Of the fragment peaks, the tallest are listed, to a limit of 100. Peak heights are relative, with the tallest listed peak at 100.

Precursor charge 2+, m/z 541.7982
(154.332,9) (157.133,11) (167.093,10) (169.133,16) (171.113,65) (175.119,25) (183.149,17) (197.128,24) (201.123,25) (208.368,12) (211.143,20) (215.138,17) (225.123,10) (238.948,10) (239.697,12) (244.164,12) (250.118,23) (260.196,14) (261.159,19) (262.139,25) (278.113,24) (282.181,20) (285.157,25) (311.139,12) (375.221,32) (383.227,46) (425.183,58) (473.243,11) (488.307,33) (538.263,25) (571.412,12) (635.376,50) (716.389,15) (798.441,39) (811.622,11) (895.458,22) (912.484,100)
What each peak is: y2 +DK 262.139, y3 +L 375.221, y4 +L 488.307, y5 +F 635.376, y6 +Y 798.441, y7 +N 912.484, b2 +AV 171.113, b3 +N 285.157, y7-NH3 895.458, NY-CO internal 250.118, FL internal 261.159, NY internal 278.113, YF internal 311.139, NYF internal 425.183, NYFL internal 538.263
Assignment: AVNYFLLDK - very high, 99%
Mods: none
Chemical formula: C52H79N11O14
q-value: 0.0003
Species: Aquifex aeolicus

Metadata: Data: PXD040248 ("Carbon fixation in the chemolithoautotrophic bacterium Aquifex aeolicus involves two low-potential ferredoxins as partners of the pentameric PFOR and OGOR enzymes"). The material is from Aquifex aeolicus. Cells lysed, total soluble and membrane proteins solubilised in 5% SDS, trypsin digested on S-Trap micro columns; nano-LC C18 (EASY-spray) on Q Exactive Plus, top-10 data-dependent acquisition, Proteome Discoverer/Sequest search. Experimental condition: strain: VF5; material: cells; medium: SME mineral medium with H2/CO2 and thiosulfate; time: late exponential phase; extract: soluble fraction. Digested with trypsin. Fragmentation technique: HCD.